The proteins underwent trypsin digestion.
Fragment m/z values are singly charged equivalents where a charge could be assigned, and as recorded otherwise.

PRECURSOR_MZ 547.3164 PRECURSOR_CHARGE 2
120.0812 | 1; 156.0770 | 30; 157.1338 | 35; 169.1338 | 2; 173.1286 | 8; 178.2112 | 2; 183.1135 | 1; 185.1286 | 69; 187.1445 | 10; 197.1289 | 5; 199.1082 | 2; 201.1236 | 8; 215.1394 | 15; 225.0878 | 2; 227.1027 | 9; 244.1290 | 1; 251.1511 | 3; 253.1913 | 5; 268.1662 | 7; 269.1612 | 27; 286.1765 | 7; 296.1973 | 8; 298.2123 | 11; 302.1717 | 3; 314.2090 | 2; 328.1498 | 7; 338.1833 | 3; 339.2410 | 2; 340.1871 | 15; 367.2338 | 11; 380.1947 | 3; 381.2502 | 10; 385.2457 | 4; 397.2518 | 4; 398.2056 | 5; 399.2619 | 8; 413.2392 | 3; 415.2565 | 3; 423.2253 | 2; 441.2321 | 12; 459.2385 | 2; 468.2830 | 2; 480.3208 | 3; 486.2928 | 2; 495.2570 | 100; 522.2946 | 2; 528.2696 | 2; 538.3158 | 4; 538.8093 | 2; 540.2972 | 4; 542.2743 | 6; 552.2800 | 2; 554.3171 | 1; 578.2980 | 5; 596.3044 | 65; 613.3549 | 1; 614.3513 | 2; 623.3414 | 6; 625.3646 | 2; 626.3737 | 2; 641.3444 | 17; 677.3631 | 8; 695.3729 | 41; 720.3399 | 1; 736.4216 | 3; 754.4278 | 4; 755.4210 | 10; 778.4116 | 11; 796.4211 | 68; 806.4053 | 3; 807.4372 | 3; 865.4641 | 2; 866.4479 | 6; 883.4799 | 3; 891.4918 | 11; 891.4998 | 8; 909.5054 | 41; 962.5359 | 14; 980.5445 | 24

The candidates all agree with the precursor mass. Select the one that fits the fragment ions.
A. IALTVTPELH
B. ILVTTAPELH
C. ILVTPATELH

(A)

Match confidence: 0.99
Peak identities:
  156.08 y1
  157.13 a2
  173.13 int TV-CO
  183.11 int TV-H2O
  185.13 b2
  187.14 int LT-CO
  197.13 int LT-H2O
  199.11 int TP
  201.12 int TV
  215.14 int LT
  227.10 int PE
  251.15 y2-H2O
  268.17 int ALT-H2O
  269.16 y2
  286.18 int ALT
  296.20 int LTV-H2O
  298.21 b3
  302.17 int TVT
  314.21 int LTV
  328.15 int TPE
  340.19 int PEL
  380.19 y3-H2O
  381.25 b4-H2O
  385.25 int ALTV
  398.21 y3
  399.26 b4
  415.26 int LTVT
  441.23 int TPEL
  480.32 b5-H2O
  495.26 y4
  538.32 prec-H2O^2+
  538.81 prec-NH3^2+
  578.30 y5-H2O
  596.30 y5
  677.36 y6-H2O
  695.37 y6
  778.41 y7-H2O
  796.42 y7
  891.49 y8-H2O
  909.51 y8
  962.54 y9-H2O
  980.54 y9